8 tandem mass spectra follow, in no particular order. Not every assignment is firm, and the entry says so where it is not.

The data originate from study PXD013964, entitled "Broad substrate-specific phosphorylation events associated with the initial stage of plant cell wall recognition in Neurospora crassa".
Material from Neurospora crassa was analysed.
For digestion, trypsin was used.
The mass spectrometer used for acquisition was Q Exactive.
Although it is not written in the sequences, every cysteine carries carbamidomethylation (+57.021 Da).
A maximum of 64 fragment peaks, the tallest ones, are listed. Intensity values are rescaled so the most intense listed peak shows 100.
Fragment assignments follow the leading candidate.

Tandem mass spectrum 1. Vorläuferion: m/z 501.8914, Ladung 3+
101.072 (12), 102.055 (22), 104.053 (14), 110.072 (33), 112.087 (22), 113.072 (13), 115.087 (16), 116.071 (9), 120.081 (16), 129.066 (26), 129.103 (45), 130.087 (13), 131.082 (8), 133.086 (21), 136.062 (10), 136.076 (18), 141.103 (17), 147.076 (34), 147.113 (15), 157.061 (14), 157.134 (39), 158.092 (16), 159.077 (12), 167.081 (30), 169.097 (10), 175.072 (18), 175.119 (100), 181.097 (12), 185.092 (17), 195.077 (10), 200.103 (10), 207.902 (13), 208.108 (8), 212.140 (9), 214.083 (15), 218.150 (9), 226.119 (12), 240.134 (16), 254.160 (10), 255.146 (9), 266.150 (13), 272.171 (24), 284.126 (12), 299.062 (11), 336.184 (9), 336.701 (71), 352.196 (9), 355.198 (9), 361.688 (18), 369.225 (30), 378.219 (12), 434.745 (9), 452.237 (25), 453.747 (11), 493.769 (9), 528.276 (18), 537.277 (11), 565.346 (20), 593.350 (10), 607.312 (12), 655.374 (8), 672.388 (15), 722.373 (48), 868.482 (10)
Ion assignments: y1 +R (175.119) | y5 (672.388) | y5++ (336.701) | b2 +SS (175.072) | y1-NH3 (158.092) | y5-NH3 (655.374) | y6-H3PO4++ (378.219) | y9-H3PO4++ (493.769) | y10-H3PO4++ (537.277) | b2-H2O (157.061) | b3-H2O (214.083) | a2 (147.076) | immonium R-NH3 (112.087) | immonium F (120.081)
What it could be:
- SSGTSGSST[Phospho]PPFRR 70%
- SSGTSGS[Phospho]STPPFRR 10%
- SSGTSGSS[Phospho]TPPFRR 5%
Neutral mass: 1502.652 Da

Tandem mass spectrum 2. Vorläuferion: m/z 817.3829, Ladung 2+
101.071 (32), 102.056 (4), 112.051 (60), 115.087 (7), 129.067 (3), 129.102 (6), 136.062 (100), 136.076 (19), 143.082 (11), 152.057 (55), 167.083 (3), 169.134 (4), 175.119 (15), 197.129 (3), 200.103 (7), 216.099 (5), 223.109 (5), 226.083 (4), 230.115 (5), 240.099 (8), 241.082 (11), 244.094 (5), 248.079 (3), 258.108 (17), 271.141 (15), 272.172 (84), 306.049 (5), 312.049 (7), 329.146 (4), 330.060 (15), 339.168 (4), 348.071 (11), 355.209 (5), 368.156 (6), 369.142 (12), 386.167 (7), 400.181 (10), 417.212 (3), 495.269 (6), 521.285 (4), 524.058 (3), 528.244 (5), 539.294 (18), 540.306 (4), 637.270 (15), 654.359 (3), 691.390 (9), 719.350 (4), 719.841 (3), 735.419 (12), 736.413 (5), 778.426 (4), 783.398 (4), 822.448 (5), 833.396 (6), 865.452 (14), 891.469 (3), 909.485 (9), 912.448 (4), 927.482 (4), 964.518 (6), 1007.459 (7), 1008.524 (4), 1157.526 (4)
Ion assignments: y1 +R (175.119) | y2 +P (272.172) | y5 +PTS[Phospho] (637.270) | y7 +PV (833.396) | y9 +SS (1007.459) | b2 +AA (143.082) | b3 +Q (271.141) | b4 +E (400.181) | b5 +Q (528.244) | y5-H3PO4 (539.294) | y7-H3PO4 (735.419) | y8-H3PO4 (822.448) | y9-H3PO4 (909.485) | a2 (115.087) | int(AQE) (329.146) | int(QEQ-H2O) (368.156) | int(QEQ) (386.167) | immonium Q (101.071) | immonium E (102.056)
What it could be:
- AAQEQVSSPVPTS[Phospho]PR 95%
Theoretical neutral mass: 1632.7509 Da; Matched intensity: 36%; Neutral mass: 1632.751 Da

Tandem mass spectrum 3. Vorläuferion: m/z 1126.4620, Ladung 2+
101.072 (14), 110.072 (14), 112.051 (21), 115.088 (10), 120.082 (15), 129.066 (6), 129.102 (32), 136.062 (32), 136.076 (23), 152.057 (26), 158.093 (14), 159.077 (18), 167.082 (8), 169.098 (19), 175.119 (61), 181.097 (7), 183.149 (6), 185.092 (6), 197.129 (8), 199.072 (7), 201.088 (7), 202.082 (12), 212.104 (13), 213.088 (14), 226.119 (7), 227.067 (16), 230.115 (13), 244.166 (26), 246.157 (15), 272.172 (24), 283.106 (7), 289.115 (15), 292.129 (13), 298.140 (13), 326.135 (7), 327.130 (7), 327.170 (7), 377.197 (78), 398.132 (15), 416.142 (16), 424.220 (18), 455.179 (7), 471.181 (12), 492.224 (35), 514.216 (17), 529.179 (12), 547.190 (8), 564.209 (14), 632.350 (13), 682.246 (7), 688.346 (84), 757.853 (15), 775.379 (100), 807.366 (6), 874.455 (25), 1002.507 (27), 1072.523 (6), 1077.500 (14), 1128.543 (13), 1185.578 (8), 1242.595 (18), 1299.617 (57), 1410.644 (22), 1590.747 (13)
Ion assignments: y1 +R (175.119) | y2 +A (246.157) | y3 +M (377.197) | y4 +D (492.224) | y6 +PV (688.346) | y7 +S (775.379) | y8 +V (874.455) | y10 +GA (1002.507) | b6 (564.209) | y1-NH3 (158.093) | y12-H3PO4 (1128.543) | y13-H3PO4 (1185.578) | y14-H3PO4 (1242.595) | y15-H3PO4 (1299.617) | y17-H3PO4 (1590.747) | b5-NH3 (416.142) | int(GA) (129.066) | int(SP-H2O) (167.082) | int(SP) (185.092) | int(PV) (197.129) | int(SN) (202.082) | int(SSN) (289.115) | int(YQ) (292.129) | immonium Q (101.072) | immonium Y (136.076)
What it could be:
- GSSSNMYQGGGGS[Phospho]GAVSPVDMAR 99%
Theoretical neutral mass: 2250.9035 Da; Matched intensity: 56%; Neutral mass: 2250.909 Da

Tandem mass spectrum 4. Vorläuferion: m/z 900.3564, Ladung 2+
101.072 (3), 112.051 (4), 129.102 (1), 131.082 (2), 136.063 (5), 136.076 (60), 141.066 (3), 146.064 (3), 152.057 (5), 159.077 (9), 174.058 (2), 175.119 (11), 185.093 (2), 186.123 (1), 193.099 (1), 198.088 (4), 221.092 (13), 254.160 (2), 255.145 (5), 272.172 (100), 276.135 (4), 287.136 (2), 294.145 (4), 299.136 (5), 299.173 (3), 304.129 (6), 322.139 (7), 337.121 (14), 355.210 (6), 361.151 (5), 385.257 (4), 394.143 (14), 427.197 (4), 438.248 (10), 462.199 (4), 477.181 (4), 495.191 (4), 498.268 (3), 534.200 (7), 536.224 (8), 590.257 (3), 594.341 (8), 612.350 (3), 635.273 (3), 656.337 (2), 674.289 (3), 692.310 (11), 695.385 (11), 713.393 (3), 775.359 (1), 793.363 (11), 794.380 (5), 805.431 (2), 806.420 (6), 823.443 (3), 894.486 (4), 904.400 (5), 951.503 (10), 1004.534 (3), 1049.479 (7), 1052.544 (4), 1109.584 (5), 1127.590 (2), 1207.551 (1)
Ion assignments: y1 +R (175.119) | y2 +P (272.172) | b1 +[Acetyl]-M (174.058) | b2 +Y (337.121) | b3 +G (394.143) | b4 +T (495.191) | y2-H2O (254.160) | y2-NH3 (255.145) | y3-H3PO4 (355.210) | y4-H3PO4 (536.224) | y6-H3PO4 (692.310) | y7-H3PO4 (793.363) | y10-H3PO4 (1049.479) | y12-H3PO4 (1207.551) | b4-H2O (477.181) | b5-H2O (534.200) | a1 (146.064) | int(GT-CO) (131.082) | int(GT-H2O) (141.066) | int(GT) (159.077) | int(YG-CO) (193.099) | int(YG) (221.092) | int(QTG) (287.136) | int(YGT-H2O) (304.129) | int(YGT) (322.139) | immonium Q (101.072) | immonium Y (136.076)
What it could be:
- [Acetyl]-MYGTGTGAQTGVT[Phospho]T[Phospho]PR 75%
- [Acetyl]-MYGTGTGAQT[Phospho]GVTT[Phospho]PR 20%
Neutral mass: 1798.698 Da

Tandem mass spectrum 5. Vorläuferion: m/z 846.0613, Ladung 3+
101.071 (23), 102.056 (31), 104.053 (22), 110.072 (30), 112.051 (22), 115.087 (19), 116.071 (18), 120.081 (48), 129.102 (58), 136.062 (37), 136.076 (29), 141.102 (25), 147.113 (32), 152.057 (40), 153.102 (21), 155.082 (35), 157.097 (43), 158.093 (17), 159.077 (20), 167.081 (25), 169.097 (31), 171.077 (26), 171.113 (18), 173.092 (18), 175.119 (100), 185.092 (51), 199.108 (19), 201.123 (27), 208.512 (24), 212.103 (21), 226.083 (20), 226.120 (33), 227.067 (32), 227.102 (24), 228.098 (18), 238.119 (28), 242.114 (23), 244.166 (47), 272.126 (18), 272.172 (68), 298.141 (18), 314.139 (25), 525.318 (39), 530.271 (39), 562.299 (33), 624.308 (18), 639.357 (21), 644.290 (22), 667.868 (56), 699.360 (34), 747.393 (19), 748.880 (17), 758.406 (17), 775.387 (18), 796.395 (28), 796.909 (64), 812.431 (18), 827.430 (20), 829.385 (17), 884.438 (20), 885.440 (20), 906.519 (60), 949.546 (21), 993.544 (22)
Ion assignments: y1 +R (175.119) | y2 +P (272.172) | y5 +PGV (525.318) | y6 +N (639.357) | y9 +PGL (906.519) | y10 +S (993.544) | y13++ +PPF (667.868) | y1-NH3 (158.093) | y11-NH3++ (562.299) | b2-H3PO4 (171.077) | b3-H3PO4 (242.114) | immonium M (104.053) | immonium F (120.081)
What it could be:
- TS[Phospho]AATM[Oxidation]SSNPGTPPFSPGLNPGVPR 30%
- TSAATM[Oxidation]SSNPGT[Phospho]PPFSPGLNPGVPR 20%
- T[Phospho]SAATM[Oxidation]SSNPGTPPFSPGLNPGVPR 10%
- TSAAT[Phospho]M[Oxidation]SSNPGTPPFSPGLNPGVPR 10%
Neutral mass: 2535.162 Da

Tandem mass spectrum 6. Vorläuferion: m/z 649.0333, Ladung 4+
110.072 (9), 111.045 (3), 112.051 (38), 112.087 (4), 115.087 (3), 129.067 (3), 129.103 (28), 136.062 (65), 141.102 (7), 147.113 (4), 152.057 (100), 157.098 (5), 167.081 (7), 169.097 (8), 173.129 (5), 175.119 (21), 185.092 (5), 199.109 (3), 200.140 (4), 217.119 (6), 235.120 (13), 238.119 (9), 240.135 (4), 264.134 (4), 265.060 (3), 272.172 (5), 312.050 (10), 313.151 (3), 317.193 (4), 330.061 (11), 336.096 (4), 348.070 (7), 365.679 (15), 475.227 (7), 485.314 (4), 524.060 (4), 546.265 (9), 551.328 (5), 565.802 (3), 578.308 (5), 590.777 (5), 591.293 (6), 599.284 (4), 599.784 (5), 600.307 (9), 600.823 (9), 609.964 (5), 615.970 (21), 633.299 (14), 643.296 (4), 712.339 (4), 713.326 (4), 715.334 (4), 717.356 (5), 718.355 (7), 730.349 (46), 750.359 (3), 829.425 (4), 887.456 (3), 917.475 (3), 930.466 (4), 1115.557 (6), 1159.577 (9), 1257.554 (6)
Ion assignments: y1 +R (175.119) | y5 (475.227) | y5++ (238.119) | y6 +A (546.265) | y7 +S (633.299) | y8 +P (730.349) | y8++ (365.679) | y9 +V (829.425) | y10 +T (930.466) | b2 +AP (169.097) | b3 +S[Phospho] (336.096) | y8-H2O (712.339) | y8-NH3 (713.326) | b6-H3PO4 (578.308) | a2 (141.102) | int(PSAG) (313.151) | immonium H (110.072) | immonium R-NH3 (112.087)
What it could be:
- APS[Phospho]PSRT[Phospho]EGEKEPHTVPSAGGGER 50%
- APS[Phospho]PS[Phospho]RTEGEKEPHTVPSAGGGER 30%
- APS[Phospho]PSRTEGEKEPHT[Phospho]VPSAGGGER 5%
Neutral mass: 2592.104 Da

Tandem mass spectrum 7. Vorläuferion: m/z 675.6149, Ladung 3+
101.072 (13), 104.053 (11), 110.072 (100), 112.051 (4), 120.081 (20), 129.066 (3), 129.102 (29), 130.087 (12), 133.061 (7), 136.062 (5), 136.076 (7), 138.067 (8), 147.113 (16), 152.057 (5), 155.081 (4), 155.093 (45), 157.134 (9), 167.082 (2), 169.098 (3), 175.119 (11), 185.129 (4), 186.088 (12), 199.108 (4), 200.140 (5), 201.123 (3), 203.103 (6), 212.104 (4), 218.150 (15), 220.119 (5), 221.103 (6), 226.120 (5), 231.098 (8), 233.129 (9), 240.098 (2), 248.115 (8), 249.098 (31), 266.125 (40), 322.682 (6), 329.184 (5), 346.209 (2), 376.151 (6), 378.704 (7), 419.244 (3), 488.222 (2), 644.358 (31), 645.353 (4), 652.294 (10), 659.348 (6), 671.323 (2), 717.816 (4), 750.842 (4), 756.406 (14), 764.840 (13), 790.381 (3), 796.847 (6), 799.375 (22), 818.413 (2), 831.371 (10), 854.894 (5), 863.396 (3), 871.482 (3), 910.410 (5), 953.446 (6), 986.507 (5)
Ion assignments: y1 +K (147.113) | y2 +A (218.150) | y3 +Q (346.209) | b2 +HQ (266.125) | y1-H2O (129.102) | y1-NH3 (130.087) | y2-H2O (200.140) | y2-NH3 (201.123) | y3-NH3 (329.184) | y15-H3PO4++ (831.371) | b2-H2O (248.115) | b2-NH3 (249.098) | b9-H3PO4++ (488.222) | b12-H3PO4++ (652.294) | b13-H3PO4++ (717.816) | int(QP) (226.120) | immonium Q (101.072) | immonium M (104.053) | immonium H (110.072)
What it could be:
- HQPS[Phospho]RGSNEAEQMM[Oxidation]QAK 30%
- HQPSRGS[Phospho]NEAEQMM[Oxidation]QAK 30%
- HQPS[Phospho]RGSNEAEQM[Oxidation]MQAK 30%
Neutral mass: 2023.823 Da

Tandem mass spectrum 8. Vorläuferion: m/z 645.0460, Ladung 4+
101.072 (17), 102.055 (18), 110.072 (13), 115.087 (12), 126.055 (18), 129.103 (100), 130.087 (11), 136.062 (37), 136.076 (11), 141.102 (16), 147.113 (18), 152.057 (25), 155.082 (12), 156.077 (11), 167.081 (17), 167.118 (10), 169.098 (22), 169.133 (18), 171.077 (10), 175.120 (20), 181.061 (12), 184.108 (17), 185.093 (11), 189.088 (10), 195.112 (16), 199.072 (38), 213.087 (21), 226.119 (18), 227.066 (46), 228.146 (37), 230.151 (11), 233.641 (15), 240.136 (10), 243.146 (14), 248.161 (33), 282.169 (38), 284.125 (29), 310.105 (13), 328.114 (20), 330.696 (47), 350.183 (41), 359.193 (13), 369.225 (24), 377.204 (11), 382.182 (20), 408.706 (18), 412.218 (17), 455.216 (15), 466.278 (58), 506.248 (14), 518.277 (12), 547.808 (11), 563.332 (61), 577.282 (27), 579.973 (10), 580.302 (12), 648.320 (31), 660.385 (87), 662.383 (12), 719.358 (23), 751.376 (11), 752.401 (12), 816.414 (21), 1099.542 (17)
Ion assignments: y1 +K (147.113) | y2 +T (248.161) | y3 +E (377.204) | y4 +E (506.248) | y5 +A (577.282) | y6 +A (648.320) | y7 +A (719.358) | y8 +P (816.414) | y8++ (408.706) | y11 +PDA (1099.542) | y1-H2O (129.103) | y1-NH3 (130.087) | y2-H2O (230.151) | y3-H2O (359.193) | b2-H3PO4 (227.066) | b3-H3PO4 (328.114) | int(APA) (240.136) | int(PDA) (284.125) | int(KPDA) (412.218) | int(PVEE) (455.216) | immonium E (102.055)
What it could be:
- [Acetyl]-S[Phospho]DTENKPVEEVKPDAPAAAEETK 70%
- [Acetyl]-SDT[Phospho]ENKPVEEVKPDAPAAAEETK 30%
Neutral mass: 2576.155 Da